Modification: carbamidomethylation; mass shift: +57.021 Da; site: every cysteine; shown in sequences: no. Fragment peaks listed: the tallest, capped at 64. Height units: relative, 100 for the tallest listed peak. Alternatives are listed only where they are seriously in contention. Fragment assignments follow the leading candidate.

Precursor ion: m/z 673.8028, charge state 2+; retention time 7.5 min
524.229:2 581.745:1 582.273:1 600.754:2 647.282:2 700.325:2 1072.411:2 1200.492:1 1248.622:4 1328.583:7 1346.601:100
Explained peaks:
y4 647.282
y7++ +RED 524.229
y8++ +D 581.745
b6 700.325
b8 +EY[Phospho] 1072.411
b9 +K 1200.492
b9++ 600.754
precursor 1346.601
Rank 1: IADREDEY[Phospho]KK
ID confidence: fairly confident, 90%
Not ruled out: -
Modified residues: phosphorylation on Y8; Molecular formula: C54H88N15O23P; Share of listed intensity explained: 90%; Bond coverage: 5 of 9; Protein match: Splicing factor 3B subunit 1 (SF3B1, O75533); Protein positions: 112-121; Neutral mass: 1345.591 Da; Order not shown by the fragments: I1-A2, R4-D6, E7-Y8

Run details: The analysed material came from Homo sapiens. Recorded for this sample: strain: HEK293T; material: cell lysate; extract: TiO2 phosphopeptide enrichment. Peptides were produced with trypsin as the protease.